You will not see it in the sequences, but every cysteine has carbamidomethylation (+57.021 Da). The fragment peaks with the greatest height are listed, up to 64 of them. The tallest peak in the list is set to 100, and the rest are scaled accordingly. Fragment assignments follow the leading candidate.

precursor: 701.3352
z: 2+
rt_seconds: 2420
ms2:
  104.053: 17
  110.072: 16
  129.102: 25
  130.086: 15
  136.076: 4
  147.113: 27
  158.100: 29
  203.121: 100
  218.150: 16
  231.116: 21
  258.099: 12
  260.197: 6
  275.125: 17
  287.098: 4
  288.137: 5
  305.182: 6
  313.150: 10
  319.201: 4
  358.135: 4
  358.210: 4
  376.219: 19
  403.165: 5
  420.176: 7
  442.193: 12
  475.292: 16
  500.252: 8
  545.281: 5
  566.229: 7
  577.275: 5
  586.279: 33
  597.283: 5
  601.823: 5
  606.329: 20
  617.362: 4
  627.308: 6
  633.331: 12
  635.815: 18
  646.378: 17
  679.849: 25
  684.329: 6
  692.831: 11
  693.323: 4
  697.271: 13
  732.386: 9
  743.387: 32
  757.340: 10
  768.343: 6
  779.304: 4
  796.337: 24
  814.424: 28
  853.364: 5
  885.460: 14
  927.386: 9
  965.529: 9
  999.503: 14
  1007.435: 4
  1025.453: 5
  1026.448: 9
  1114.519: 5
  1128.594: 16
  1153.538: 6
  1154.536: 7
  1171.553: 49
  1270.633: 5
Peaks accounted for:
mz,ion
104.053,immonium M
110.072,immonium H
129.102,y1-H2O
130.086,y1-NH3
147.113,y1
203.121,a2
218.150,y2
231.116,b2
287.098,GDN internal
288.137,b3
319.201,y3
358.135,GDNA internal
358.210,y4-H2O
376.219,y4
403.165,b4
475.292,y5
500.252,y10++
577.275,y12-H2O++
586.279,y12++
606.329,y6
635.815,y13++
743.387,y7
768.343,a8
796.337,b8
814.424,y8
885.460,y9
927.386,b9
999.503,y10
1026.448,b10
1153.538,y12-H2O
1154.536,y12-NH3
1171.553,y12
Leading candidate: MVGDNAAHMVGTAK, very high, 99%
PTMs: none; Molecular formula: C57H96N18O19S2; Precursor mass error: +1.3 ppm; Share of listed intensity explained: 66%; Source protein: Exo-1,4-beta glucosidase (PBR_0352, D8DY03); Protein's organism: Segatella baroniae; Order not fixed by the main ion series: none

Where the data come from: Sample species: Segatella baroniae B14. Protein cleavage by trypsin. MS instrument: Q Exactive HF | fragmentation: HCD.